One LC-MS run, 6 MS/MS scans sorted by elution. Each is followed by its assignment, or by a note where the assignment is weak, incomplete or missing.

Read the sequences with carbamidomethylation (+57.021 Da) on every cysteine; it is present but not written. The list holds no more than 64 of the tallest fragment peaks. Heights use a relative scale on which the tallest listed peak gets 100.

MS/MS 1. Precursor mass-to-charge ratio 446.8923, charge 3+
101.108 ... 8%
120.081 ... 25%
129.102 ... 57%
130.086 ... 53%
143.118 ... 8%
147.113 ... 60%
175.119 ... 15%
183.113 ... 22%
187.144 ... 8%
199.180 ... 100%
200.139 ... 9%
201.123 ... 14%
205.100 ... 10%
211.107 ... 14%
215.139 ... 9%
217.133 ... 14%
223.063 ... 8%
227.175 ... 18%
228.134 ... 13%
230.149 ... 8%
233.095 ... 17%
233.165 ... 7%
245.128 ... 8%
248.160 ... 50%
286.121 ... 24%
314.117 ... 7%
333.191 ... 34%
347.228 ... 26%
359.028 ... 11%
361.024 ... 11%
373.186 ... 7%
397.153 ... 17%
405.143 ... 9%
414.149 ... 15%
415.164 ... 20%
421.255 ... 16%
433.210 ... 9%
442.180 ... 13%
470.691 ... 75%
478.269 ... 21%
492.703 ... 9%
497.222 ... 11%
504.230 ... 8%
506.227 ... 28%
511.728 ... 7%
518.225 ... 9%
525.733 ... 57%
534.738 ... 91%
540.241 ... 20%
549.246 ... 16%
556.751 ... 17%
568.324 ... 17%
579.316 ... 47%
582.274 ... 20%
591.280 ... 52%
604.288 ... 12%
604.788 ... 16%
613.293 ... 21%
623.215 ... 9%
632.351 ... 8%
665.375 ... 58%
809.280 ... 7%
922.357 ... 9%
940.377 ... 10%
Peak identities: 147.113 = y(1) +K; 506.227 = y(9)++; 556.751 = y(10)++ +T; 613.293 = y(11)++ +I; 227.175 = b(2) +LI; 129.102 = y(1)-H2O; 130.086 = y(1)-NH3; 497.222 = y(9)-H2O++; 604.288 = y(11)-H2O++; 199.180 = a(2); 101.108 = imm(K); 604.788 = y(11)-H2O++ 13C
Match: LITPVAMEEGLK with a calcium ion in place of two protons (+37.947 Da); the site is not settled
Assignment confidence: 0.40
Close rivals: none

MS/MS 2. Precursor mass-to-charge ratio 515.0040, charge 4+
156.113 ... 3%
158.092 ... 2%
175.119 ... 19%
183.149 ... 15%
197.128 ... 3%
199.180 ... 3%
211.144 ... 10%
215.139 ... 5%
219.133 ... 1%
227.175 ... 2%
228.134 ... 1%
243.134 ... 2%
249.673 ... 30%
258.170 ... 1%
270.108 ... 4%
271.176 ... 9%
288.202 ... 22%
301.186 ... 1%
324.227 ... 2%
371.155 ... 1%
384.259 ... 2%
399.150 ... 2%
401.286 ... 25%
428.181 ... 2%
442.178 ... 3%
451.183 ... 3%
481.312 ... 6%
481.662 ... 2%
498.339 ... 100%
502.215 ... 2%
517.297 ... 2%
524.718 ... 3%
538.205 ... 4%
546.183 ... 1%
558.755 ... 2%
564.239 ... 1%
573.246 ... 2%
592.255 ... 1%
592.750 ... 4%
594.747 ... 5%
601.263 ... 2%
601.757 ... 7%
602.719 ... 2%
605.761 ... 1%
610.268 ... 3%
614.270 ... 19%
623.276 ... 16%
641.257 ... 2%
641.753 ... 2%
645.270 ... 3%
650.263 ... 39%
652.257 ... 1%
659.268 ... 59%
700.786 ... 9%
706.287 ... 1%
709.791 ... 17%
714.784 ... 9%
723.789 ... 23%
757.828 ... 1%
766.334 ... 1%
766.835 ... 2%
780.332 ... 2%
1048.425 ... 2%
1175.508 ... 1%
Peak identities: 175.119 = y(1) +R; 288.202 = y(2) +I; 401.286 = y(3) +I; 498.339 = y(4) +P; 249.673 = y(4)++; 1048.425 = b(8); 158.092 = y(1)-NH3; 271.176 = y(2)-NH3; 384.259 = y(3)-NH3; 481.312 = y(4)-NH3; 183.149 = int(IP-CO); 199.180 = int(LL-CO); 211.144 = int(IP); 215.139 = int(EI-CO); 227.175 = int(LL); 228.134 = int(LN); 243.134 = int(EI); 270.108 = int(PGD); 324.227 = int(IPI); 399.150 = int(PGDE)
Match: ELLNTYEFPGDEIPIIR, carrying a calcium ion in place of two protons (+37.947 Da) at an undetermined site
Assignment confidence: 0.40
Close rivals: none

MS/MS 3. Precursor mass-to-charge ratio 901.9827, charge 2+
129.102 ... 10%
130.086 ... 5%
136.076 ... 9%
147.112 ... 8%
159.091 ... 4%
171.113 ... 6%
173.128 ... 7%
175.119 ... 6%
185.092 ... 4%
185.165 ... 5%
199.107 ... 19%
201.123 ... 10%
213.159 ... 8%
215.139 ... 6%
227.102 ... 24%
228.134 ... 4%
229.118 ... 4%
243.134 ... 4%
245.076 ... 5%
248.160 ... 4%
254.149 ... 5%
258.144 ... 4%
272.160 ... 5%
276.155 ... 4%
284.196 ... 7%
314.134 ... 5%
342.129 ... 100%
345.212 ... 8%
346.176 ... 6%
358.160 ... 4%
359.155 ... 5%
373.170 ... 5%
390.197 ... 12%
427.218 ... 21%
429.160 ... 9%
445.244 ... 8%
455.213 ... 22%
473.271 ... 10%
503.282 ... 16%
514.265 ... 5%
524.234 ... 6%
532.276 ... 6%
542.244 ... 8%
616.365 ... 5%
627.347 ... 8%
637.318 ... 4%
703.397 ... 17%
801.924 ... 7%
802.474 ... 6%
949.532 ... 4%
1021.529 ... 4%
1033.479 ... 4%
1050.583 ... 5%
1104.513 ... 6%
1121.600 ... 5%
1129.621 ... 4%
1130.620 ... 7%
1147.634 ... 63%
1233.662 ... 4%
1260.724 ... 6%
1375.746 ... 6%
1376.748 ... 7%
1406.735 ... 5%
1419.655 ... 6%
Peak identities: 147.112 = y(1) +K; 276.155 = y(2) +E; 390.197 = y(3) +N; 503.282 = y(4) +L; 616.365 = y(5) +I; 703.397 = y(6) +S; 949.532 = y(8) +FV; 1050.583 = y(9) +T; 1147.634 = y(10) +P; 1260.724 = y(11) +L; 1375.746 = y(12) +D; 201.123 = b(2) +LS; 427.218 = b(4) +PE; 542.244 = b(5) +D; 129.102 = y(1)-H2O; 130.086 = y(1)-NH3; 258.144 = y(2)-H2O; 373.170 = y(3)-NH3; 1129.621 = y(10)-H2O; 524.234 = b(5)-H2O; 637.318 = b(6)-H2O; 173.128 = a(2); 314.134 = int(SPE); 342.129 = int(PED); 346.176 = int(PTF); 358.160 = int(EDL); 429.160 = int(SPED); 445.244 = int(PTFV); 455.213 = int(PEDL); 532.276 = int(PTFVS); 1130.620 = y(10)-H2O 13C; 1376.748 = y(12) 13C
Match: LSPEDLPTFVSILNEK selected as M+1
Assignment confidence: 0.99
Close rivals: none
Bonds covered: 12 of 15
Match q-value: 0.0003
From protein: Radical SAM domain protein (COPRO5265_0683, B5Y8D4)
Taxon: Coprothermobacter proteolyticus

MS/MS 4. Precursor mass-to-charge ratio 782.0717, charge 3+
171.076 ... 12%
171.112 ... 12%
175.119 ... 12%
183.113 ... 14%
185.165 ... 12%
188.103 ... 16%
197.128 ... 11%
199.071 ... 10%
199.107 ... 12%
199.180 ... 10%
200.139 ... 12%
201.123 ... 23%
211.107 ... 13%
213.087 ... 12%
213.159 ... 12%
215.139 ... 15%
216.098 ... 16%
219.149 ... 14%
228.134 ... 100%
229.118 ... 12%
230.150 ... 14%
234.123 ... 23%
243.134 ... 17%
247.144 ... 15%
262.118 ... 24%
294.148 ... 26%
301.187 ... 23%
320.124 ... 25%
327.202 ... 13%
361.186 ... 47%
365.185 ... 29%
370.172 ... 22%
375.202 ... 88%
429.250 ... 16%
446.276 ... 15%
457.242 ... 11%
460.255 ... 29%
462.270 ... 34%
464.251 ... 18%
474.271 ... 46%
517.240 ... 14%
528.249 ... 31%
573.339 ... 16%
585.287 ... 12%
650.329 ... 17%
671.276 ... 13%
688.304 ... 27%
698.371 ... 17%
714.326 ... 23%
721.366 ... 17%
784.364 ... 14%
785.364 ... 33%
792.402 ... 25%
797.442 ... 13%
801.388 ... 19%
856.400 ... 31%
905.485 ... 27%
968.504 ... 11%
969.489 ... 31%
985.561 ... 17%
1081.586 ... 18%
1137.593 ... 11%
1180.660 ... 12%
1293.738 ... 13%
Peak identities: 294.148 = y(2) +M[Oxidation]K; 365.185 = y(3) +A; 528.249 = y(4) +Y; 714.326 = y(5) +W; 785.364 = y(6) +A; 856.400 = y(7) +A; 969.489 = y(8) +L; 228.134 = b(2) +IN; 375.202 = b(3) +F; 474.271 = b(4) +V; 573.339 = b(5) +V; 230.150 = y(2)-CH4SO; 301.187 = y(3)-CH4SO; 464.251 = y(4)-CH4SO; 650.329 = y(5)-CH4SO; 721.366 = y(6)-CH4SO; 792.402 = y(7)-CH4SO; 905.485 = y(8)-CH4SO; 211.107 = b(2)-NH3; 457.242 = b(4)-NH3; 200.139 = a(2); 446.276 = a(4); 361.186 = int(NFV); 370.172 = int(PTGN); 460.255 = int(NFVV); 517.240 = int(PTGNF)
Match: INFVVPTGNFGNILAAWYAM[Oxidation]K selected as M+2
Assignment confidence: 0.80
Close rivals: INFVVPTGN[Deamidated]FGNILAAWYAM[Oxidation]K selected as M+1 0.10; INFVVPTGNFGN[Deamidated]ILAAWYAM[Oxidation]K selected as M+1 0.10
From protein: Threonine synthase (thrC, L7VS49)
Taxon: Thermoclostridium stercorarium

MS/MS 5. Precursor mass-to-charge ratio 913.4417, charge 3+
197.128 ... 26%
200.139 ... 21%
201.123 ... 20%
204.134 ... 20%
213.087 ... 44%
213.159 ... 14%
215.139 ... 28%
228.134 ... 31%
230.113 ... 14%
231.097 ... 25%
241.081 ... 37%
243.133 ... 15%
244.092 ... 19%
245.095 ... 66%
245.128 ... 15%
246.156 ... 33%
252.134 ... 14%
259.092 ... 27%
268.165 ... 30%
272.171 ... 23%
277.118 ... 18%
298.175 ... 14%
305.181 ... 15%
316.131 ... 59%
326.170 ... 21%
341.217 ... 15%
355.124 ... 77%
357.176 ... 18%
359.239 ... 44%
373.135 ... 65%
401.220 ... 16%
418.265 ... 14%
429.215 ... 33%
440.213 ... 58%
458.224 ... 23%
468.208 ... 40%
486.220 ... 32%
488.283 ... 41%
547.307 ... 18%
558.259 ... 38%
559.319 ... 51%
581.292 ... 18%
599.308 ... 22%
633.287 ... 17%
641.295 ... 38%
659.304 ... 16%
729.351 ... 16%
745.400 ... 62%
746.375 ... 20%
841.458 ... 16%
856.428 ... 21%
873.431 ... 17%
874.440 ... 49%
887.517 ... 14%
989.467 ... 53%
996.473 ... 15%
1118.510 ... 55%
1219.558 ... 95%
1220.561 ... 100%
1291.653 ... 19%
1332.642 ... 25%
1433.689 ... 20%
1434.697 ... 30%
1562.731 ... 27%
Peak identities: 246.156 = y(2) +AR; 359.239 = y(3) +I; 488.283 = y(4) +E; 559.319 = y(5) +A; 745.400 = y(6) +W; 874.440 = y(7) +E; 989.467 = y(8) +D; 1118.510 = y(9) +E; 1219.558 = y(10) +T; 1332.642 = y(11) +L; 1433.689 = y(12) +T; 1562.731 = y(13) +E; 259.092 = b(2) +EE; 373.135 = b(3) +N; 486.220 = b(4) +I; 599.308 = b(5) +L; 746.375 = b(6) +F; 856.428 = y(7)-H2O; 429.215 = y(7)-NH3++; 241.081 = b(2)-H2O; 355.124 = b(3)-H2O; 468.208 = b(4)-H2O; 581.292 = b(5)-H2O; 729.351 = b(6)-NH3; 231.097 = a(2); 458.224 = a(4); 197.128 = int(TL-H2O); 200.139 = int(NI-CO); 215.139 = int(TL); 228.134 = int(NI); 243.133 = int(LE); 244.092 = int(EN); 245.095 = int(PM[Oxidation]); 245.128 = int(FP); 316.131 = int(EW); 341.217 = int(NIL); 357.176 = int(ENI); 558.259 = int(PM[Oxidation]ALE); 659.304 = int(PM[Oxidation]ALET); 1220.561 = y(10) 13C; 1434.697 = y(12) 13C
Match: EENILFPM[Oxidation]ALETLTEDEWAEIAR selected as M+2
Assignment confidence: 0.98
Close rivals: none
Bonds covered: 17 of 22
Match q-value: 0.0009
From protein: DUF438 domain-containing protein (Cthe_1509, A3DFK8)
Taxon: Acetivibrio thermocellus

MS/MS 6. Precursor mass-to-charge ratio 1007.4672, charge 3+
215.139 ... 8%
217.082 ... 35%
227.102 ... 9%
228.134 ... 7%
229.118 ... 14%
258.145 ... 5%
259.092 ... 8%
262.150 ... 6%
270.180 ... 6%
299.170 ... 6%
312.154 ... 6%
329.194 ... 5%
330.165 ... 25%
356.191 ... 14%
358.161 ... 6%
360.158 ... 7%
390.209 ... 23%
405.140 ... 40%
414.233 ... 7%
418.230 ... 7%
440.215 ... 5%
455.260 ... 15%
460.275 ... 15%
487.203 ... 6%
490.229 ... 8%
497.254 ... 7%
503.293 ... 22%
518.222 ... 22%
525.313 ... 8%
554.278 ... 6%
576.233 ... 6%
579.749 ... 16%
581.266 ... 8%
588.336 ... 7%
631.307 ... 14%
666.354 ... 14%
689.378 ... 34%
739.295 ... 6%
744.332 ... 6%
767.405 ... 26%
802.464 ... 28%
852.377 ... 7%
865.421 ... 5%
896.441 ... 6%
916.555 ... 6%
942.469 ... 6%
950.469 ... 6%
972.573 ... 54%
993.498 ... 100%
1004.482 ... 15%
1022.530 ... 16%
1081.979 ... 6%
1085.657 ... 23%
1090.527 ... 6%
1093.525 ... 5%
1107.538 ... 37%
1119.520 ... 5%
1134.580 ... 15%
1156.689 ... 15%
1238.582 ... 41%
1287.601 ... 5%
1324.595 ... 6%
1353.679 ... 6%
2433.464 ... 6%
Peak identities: 390.209 = y(4); 503.293 = y(5) +I; 666.354 = y(6) +Y; 767.405 = y(7) +T; 896.441 = y(8) +E; 993.498 = y(9) +P; 497.254 = y(9)++; 1107.538 = y(10) +N; 554.278 = y(10)++; 1238.582 = y(11) +M; 217.082 = b(2) +SE; 330.165 = b(3) +I; 576.233 = b(5) +MD; 739.295 = b(6) +Y; 852.377 = b(7) +L; 440.215 = y(8)-NH3++; 312.154 = b(3)-H2O; 215.139 = int(LT); 227.102 = int(PE); 229.118 = int(VE); 258.145 = int(IGS); 259.092 = int(EE); 358.161 = int(EDL); 360.158 = int(IMD); 487.203 = int(EDLE)
Match: SEIMDYLTVEDLEEIMNPETYIGSAR selected as M+2
Assignment confidence: 0.99
Close rivals: none
Bonds covered: 13 of 25
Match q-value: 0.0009
From protein: Adenylosuccinate lyase (purB, O27580)
Taxon: Methanothermobacter thermautotrophicus

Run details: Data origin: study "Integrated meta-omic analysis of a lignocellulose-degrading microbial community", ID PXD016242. Protease for the digest: trypsin. MS instrument: Q Exactive | fragmentation: HCD.